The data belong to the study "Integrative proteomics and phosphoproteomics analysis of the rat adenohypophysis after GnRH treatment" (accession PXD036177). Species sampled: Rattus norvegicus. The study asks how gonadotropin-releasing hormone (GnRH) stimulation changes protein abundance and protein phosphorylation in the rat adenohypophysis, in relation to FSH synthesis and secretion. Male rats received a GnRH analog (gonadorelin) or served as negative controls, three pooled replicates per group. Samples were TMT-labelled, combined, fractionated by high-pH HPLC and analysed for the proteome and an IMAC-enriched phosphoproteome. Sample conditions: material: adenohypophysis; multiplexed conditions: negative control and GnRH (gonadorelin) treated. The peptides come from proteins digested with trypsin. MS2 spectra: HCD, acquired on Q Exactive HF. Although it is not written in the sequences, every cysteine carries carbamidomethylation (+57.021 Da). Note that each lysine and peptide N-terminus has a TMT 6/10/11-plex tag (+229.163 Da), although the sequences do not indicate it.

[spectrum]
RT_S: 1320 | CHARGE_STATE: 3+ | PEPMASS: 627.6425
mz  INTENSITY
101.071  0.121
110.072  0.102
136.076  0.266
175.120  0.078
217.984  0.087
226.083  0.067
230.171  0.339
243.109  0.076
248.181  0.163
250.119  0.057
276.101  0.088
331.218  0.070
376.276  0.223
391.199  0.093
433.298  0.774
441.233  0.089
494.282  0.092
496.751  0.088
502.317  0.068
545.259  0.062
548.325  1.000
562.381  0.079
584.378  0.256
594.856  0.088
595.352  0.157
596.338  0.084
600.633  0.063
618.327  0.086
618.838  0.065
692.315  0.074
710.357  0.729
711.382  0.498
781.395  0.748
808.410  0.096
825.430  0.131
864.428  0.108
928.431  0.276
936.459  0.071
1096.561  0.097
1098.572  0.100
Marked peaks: y1 +K at 376.276; y2 +G at 433.298; y3 +N[Deamidated] at 548.325; y4 +Y at 711.382; y5 +N at 825.430; b1 +T at 331.218; b2 +Y at 494.282; b4 +TD at 710.357; b5 +A at 781.395; b6 +M[Oxidation] at 928.431; y5-NH3 at 808.410; y6-NH3 at 936.459; b6-CH4SO at 864.428; int. QN at 243.109; int. M[Oxidation]Q at 276.101; imm Q at 101.071; imm Y at 136.076; cleaved tag at 230.171
Peptide call: TYTDAM[Oxidation]QNYN[Deamidated]GK
Chance of being right: 99%
Elemental formula: C75[13C]8H127N17[15N]2O28S; Monoisotopic mass: 1879.9028 Da; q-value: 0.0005; Protein: Tetraspanin (Tspan7, A0A9K3Y7X8); Observed mass: 1879.906 Da; Residues whose order the peaks leave open: T3-D4